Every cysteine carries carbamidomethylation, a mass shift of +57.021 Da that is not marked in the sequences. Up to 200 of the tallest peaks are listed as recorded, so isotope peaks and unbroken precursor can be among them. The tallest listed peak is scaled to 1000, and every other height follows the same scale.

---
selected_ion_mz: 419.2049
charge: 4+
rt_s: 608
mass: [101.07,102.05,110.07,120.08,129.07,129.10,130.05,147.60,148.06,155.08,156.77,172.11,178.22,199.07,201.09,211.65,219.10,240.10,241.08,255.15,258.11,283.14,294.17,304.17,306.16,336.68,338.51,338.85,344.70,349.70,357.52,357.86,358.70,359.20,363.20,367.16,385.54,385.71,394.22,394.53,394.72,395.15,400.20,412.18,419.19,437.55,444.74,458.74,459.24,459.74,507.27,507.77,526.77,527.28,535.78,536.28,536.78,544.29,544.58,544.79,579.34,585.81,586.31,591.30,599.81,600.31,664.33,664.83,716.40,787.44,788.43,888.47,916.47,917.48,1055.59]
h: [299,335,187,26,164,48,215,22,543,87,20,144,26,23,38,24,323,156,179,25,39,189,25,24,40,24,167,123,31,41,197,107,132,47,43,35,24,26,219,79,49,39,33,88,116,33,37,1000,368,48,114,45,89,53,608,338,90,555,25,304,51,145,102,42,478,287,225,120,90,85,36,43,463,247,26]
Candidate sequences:
  RHLATHAEPGQEQAE - firm, 99%
Modified residues: none | Chemical formula: C69H108N24O25 | Mass error: -0.7 ppm | Matched intensity: 78% | Backbone bonds with an ion: 11 of 14 | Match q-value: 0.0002 | Order taken from the database: R1-H2, L3-T5
Ion assignments: 148.06 [y1] | 219.10 [y2] | 294.17 [b2] | 579.34 [b5] | 716.40 [b6] | 358.70 [b6^2] | 787.44 [b7] | 394.22 [b7^2] | 916.47 [b8] | 458.74 [b8^2] | 306.16 [b8^3] | 507.27 [b9^2] | 338.51 [b9^3] | 535.78 [b10^2] | 357.52 [b10^3] | 599.81 [b11^2] | 400.20 [b11^3] | 664.33 [b12^2] | 130.05 [y1-H2O] | 201.09 [y2-H2O] | 349.70 [b6-H2O^2] | 526.77 [b10-H2O^2] | 591.30 [b11-NH3^2] | 888.47 [a8] | 155.08 [internal PG] | 240.10 [internal QE-H2O] | 258.11 [internal QE] | 283.14 [internal PGQ] | 412.18 [internal EPGQ] | 101.07 [imm. Q] | 102.05 [imm. E] | 110.07 [imm. H] | 338.85 [b9^3+i] | 357.86 [b10^3+i] | 359.20 [b6^2+i] | 394.72 [b7^2+i] | 459.24 [b8^2+i] | 459.74 [b8^2+2i] | 507.77 [b9^2+i] | 527.28 [b10-H2O^2+i] | 536.28 [b10^2+i] | 536.78 [b10^2+2i] | 600.31 [b11^2+i] | 664.83 [b12^2+i] | 788.43 [b7+i] | 917.48 [b8+i]

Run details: Sample conditions: run type: standard; material: synthetic tryptic peptide pool. Measured on Orbitrap Fusion ETD (HCD). Origin: chemical peptide synthesis.